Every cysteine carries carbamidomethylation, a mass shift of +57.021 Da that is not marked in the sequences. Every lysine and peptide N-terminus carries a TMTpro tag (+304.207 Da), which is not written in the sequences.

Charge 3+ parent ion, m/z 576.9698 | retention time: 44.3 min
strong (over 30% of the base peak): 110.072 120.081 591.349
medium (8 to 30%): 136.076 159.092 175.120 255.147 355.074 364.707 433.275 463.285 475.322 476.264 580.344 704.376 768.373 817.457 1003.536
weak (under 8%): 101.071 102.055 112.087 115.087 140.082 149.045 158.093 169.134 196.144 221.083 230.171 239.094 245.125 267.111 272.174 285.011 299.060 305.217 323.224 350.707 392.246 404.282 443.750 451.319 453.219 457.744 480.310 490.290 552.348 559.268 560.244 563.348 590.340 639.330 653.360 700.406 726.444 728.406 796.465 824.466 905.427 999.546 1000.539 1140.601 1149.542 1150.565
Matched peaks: 175.120 y(1), 639.330 y(5), 768.373 y(6), 905.427 y(7), 453.219 y(7) 2+, 433.275 b(1), 580.344 b(2), 824.466 b(4), 158.093 y(1)-NH3, 245.125 y(2)-NH3, 552.348 a(2), 796.465 a(4), 101.071 immonium Q, 102.055 immonium E, 110.072 immonium H, 112.087 immonium R-NH3, 120.081 immonium F, 305.217 tag ion
Best candidate: QFPFHEMFVSR 0.99
Elemental formula: C75[13C]7H118N18[15N]2O19S | Calculated monoisotopic mass: 1727.8778 Da | Error: +5.6 ppm | Matched intensity: 41% | Cleavages seen: 6 of 10 | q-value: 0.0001 | Residues whose order the peaks leave open: P3-F4, M7-S10
Apparently also in the isolation window: SAQHWLLDGFPR, 3+, precursor 577.65. Ions: 272.174 y(2), 463.285 b(2), 476.264 y(4), 591.349 b(3), 704.376 y(6), 728.406 b(4), 817.457 y(7), 1003.536 y(8), 1140.601 y(9)

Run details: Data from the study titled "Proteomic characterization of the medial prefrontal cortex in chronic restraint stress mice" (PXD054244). The sample originates from Mus musculus. Conditions of this sample: material: medial prefrontal cortex. Proteins were digested with trypsin. Run on Orbitrap Fusion Lumos.